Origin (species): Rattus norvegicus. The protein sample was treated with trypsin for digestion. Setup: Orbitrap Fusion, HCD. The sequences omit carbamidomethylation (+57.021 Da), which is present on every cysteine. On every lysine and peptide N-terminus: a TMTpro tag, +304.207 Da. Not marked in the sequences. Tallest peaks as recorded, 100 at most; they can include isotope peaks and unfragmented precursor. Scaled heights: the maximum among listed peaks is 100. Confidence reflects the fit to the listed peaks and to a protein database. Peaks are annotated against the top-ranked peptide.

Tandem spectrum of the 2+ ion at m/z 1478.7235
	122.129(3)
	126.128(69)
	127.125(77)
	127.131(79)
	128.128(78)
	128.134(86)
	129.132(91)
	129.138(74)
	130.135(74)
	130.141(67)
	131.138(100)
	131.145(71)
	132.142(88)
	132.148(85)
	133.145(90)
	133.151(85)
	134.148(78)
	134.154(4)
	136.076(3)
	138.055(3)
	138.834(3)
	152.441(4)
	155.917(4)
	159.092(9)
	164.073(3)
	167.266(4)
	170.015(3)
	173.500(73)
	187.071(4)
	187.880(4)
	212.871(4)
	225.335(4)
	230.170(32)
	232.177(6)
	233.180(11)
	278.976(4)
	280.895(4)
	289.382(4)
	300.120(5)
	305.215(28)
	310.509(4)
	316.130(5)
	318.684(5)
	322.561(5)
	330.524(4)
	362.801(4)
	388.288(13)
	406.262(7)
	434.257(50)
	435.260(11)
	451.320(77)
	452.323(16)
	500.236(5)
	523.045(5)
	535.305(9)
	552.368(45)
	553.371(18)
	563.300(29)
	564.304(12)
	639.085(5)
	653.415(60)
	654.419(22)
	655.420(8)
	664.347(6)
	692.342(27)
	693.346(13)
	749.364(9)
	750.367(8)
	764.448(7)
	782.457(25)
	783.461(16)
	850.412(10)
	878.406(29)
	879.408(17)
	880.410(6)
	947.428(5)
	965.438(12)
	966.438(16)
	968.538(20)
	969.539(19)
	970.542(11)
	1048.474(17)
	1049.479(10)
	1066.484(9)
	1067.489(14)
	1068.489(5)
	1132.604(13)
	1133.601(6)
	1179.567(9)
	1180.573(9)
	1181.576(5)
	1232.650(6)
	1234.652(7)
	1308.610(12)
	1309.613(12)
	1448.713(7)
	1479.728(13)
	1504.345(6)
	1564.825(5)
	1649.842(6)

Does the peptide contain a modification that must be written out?
No, none.

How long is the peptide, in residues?
The peptide is 20 residues long.

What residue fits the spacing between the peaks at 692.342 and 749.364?
The interval measures 57.022 and matches glycine (G), residue mass 57.021.

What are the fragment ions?
451.320 y1 | 552.368 y2 | 653.415 y3 | 782.457 y4 | 968.538 y5 | 1232.650 y7 | 1448.713 y9 | 434.257 b1 | 563.300 b2 | 692.342 b3 | 749.364 b4 | 878.406 b5 | 965.438 b6 | 1066.484 b7 | 1179.567 b8 | 1308.610 b9 | 764.448 y4-H2O | 947.428 b6-H2O | 1048.474 b7-H2O | 406.262 a1 | 535.305 a2 | 664.347 a3 | 850.412 a5 | 187.071 EG internal | 316.130 WE internal | 136.076 immonium Y | 159.092 immonium W | 305.215 tag ion | 126.128 tag reporter | 127.125 tag reporter | 127.131 tag reporter | 128.128 tag reporter | 128.134 tag reporter | 129.132 tag reporter | 129.138 tag reporter | 130.135 tag reporter | 130.141 tag reporter | 131.138 tag reporter | 131.145 tag reporter | 132.142 tag reporter | 132.148 tag reporter | 133.145 tag reporter | 133.151 tag reporter | 134.148 tag reporter | 134.154 tag reporter | 435.260 b1 13C | 452.323 y1 13C | 553.371 y2 13C | 564.304 b2 13C | 654.419 y3 13C | 655.420 y3 13C2 | 693.346 b3 13C | 750.367 b4 13C | 783.461 y4 13C | 879.408 b5 13C | 880.410 b5 13C2 | 969.539 y5 13C | 970.542 y5 13C2 | 1049.479 b7-H2O 13C | 1180.573 b8 13C | 1181.576 b8 13C2 | 1309.613 b9 13C

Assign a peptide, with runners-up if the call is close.
- EEEGESTLESLSETYWETTK (0.99)

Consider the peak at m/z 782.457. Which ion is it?
m/z 782.457: y4, the last 4 residues (ETTK), charge 1+.

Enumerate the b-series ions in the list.
b1, b2, b3, b4, b5, b6, b7, b8 and b9.

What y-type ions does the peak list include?
y1, y2, y3, y4, y5, y7 and y9.

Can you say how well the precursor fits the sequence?
The mass error is -1.5 ppm, as the calculated m/z is 1478.7258.